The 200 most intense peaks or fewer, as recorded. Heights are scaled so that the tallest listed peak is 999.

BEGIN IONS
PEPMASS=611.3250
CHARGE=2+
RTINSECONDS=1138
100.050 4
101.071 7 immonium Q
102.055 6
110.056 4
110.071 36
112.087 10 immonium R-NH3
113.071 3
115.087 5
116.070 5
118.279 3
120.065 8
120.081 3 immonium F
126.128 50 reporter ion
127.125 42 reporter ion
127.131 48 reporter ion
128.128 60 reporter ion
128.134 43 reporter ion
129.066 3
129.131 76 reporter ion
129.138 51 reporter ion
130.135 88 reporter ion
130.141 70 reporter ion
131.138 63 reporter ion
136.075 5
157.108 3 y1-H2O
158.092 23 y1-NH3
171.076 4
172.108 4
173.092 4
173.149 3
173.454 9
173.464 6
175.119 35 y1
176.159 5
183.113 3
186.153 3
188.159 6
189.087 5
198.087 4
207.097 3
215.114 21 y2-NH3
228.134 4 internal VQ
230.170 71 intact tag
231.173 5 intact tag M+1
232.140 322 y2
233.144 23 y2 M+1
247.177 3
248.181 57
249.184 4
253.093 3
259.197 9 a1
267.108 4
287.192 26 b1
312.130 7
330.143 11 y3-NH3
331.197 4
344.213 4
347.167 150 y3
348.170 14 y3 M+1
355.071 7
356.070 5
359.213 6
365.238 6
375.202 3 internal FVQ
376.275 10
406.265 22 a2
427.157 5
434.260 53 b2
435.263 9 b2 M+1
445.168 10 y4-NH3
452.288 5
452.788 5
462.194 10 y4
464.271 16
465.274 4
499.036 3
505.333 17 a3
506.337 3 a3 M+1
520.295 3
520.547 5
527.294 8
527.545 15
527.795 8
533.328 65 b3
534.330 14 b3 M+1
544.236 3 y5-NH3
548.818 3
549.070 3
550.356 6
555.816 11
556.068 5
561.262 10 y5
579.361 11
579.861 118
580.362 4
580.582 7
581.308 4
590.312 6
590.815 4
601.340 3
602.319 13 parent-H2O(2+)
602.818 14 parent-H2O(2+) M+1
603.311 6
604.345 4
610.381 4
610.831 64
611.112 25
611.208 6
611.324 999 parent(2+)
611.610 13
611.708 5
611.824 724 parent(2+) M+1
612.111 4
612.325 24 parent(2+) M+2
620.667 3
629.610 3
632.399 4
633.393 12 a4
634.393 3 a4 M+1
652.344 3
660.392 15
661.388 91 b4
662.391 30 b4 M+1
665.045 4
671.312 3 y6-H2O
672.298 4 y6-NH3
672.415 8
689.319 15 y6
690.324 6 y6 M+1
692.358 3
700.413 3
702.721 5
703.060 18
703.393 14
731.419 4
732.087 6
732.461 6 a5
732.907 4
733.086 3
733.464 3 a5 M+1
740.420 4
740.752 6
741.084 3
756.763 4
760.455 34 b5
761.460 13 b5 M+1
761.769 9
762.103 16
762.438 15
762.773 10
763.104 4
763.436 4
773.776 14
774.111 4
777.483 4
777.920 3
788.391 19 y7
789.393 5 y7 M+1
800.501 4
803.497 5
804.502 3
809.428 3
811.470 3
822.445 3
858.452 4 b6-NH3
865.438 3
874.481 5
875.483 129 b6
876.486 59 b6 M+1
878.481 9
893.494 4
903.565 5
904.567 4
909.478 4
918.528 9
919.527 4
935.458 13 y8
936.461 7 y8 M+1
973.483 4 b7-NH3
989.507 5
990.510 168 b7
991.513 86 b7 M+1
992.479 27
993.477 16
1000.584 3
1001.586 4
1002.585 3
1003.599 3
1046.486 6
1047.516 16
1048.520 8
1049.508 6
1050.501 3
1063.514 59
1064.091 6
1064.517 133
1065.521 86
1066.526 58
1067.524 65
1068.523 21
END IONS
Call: (+229.16)-GFVQVDDGR
Estimated confidence: 99%
PTMs: a TMT 6/10/11-plex tag on the N-terminus
Formula: C50[13C]4H85N14[15N]O17
Theoretical neutral mass: 1220.6352 Da
Bond coverage: 8 of 8
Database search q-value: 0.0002
Protein: Arginine--tRNA ligase, cytoplasmic (RARS1, P54136)
Species: Homo sapiens
Residues whose order the peaks leave open: none

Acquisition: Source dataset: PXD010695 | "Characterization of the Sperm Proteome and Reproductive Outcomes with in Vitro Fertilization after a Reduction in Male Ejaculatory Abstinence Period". Sample origin: Homo sapiens. Experimental condition: material: sperm from semen; clinical group: normal. Protein cleavage by trypsin. Acquisition: HCD on Orbitrap Fusion.